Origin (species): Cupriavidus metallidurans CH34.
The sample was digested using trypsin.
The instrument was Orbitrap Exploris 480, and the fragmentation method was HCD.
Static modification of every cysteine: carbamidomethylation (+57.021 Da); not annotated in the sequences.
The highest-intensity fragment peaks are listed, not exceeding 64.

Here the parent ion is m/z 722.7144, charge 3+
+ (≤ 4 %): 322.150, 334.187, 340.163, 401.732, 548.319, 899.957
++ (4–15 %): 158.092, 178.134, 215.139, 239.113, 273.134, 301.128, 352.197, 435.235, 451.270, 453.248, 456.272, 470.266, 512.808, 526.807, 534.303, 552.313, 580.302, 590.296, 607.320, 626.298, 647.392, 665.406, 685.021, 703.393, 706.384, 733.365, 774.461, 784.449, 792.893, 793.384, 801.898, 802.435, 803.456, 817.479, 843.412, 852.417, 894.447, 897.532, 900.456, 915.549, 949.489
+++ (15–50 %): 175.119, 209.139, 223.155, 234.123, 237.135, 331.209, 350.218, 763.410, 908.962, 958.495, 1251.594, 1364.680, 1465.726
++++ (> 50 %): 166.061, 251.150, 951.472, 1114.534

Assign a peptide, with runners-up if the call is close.
1. IHVLTHTLHYGMGVFEGVR, probability 0.99

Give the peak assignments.
175.119: y1 +R; 331.209: y3 +GV; 607.320: y5 +FE; 706.384: y6 +V; 763.410: y7 +G; 894.447: y8 +M; 951.472: y9 +G; 1114.534: y10 +Y; 1251.594: y11 +H; 626.298: y11(2+); 1364.680: y12 +L; 1465.726: y13 +T; 733.365: y13(2+); 801.898: y14(2+) +H; 852.417: y15(2+) +T; 908.962: y16(2+) +L; 958.495: y17(2+) +V; 685.021: y18(3+) +H; 251.150: b2 +IH; 350.218: b3 +V; 401.732: b7(2+); 915.549: b8 +L; 526.807: b9(2+) +H; 158.092: y1-NH3; 590.296: y5-NH3; 792.893: y14-H2O(2+); 793.384: y14-NH3(2+); 843.412: y15-H2O(2+); 899.957: y16-H2O(2+); 900.456: y16-NH3(2+); 949.489: y17-H2O(2+); 784.449: b7-H2O; 897.532: b8-H2O; 223.155: a2; 209.139: int(HV-CO); 215.139: int(LT); 237.135: int(HV); 239.113: int(TH); 273.134: int(HY-CO); 301.128: int(HY); 322.150: int(THT-H2O); 334.187: int(LTH-H2O); 340.163: int(THT); 352.197: int(LTH); 453.248: int(LTHT)